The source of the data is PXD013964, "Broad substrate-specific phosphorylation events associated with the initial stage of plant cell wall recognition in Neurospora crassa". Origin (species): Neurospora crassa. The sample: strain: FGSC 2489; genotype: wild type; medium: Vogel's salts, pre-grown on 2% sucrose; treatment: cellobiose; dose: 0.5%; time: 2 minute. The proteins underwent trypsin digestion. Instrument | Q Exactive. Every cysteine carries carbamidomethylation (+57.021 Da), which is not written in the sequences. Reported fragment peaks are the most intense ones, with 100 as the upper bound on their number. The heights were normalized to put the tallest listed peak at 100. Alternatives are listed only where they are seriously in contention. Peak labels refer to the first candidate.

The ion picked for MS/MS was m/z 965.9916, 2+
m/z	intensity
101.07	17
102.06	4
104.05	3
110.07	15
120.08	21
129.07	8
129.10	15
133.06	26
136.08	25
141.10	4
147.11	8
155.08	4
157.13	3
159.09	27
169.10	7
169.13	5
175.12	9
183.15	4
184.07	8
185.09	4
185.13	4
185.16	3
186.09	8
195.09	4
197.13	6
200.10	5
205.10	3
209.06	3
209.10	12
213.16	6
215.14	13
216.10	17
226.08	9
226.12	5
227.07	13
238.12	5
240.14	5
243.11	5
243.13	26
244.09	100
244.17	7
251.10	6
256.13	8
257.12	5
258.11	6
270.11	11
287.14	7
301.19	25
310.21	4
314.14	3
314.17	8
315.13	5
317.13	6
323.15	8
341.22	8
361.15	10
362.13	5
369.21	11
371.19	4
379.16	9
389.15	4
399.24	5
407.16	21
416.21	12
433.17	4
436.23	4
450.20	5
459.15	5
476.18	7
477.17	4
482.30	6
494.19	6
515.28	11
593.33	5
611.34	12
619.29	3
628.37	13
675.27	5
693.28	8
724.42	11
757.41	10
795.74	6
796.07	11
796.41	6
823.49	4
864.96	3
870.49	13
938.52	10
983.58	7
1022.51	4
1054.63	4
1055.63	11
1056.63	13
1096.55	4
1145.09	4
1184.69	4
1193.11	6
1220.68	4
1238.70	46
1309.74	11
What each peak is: 147.11 y1; 244.17 y2; 301.19 y3; 416.21 y4; 515.28 y5; 628.37 y6; 757.41 y7; 870.49 y8; 983.58 y9; 1054.63 y10; 1238.70 y12; 1309.74 y13; 244.09 b2; 407.16 b3; 494.19 b4; 693.28 b6; 129.10 y1-H2O; 611.34 y6-NH3; 226.08 b2-H2O; 227.07 b2-NH3; 389.15 b3-H2O; 476.18 b4-H2O; 675.27 b6-H2O; 216.10 a2; 379.16 a3; 141.10 internal-AP-CO; 155.08 internal-GP; 157.13 internal-AI-CO; 169.10 internal-AP; 185.09 internal-PS; 185.13 internal-AI; 185.16 internal-LV-CO; 200.10 internal-QA; 213.16 internal-LV; 215.14 internal-LE-CO; 238.12 internal-APS-H2O; 243.13 internal-LE; 251.10 internal-YS; 256.13 internal-APS; 270.11 internal-DGP; 287.14 internal-SQA; 369.21 internal-PSAI; 450.20 internal-YSQA; 482.30 internal-PSAIL; 101.07 Q immonium; 102.06 E immonium; 136.08 Y immonium
Proposed peptide: DQYSQAPSAILELVDGPK
Assignment confidence: 0.99
Modified residues: none | Calculated mass: 1929.9684 Da | Intensity explained: 60% | Backbone bonds with an ion: 15 of 17 | Species: Neurospora crassa | Neutral mass: 1929.969 Da | Order not fixed by the main ion series: D1-Q2, P7-S8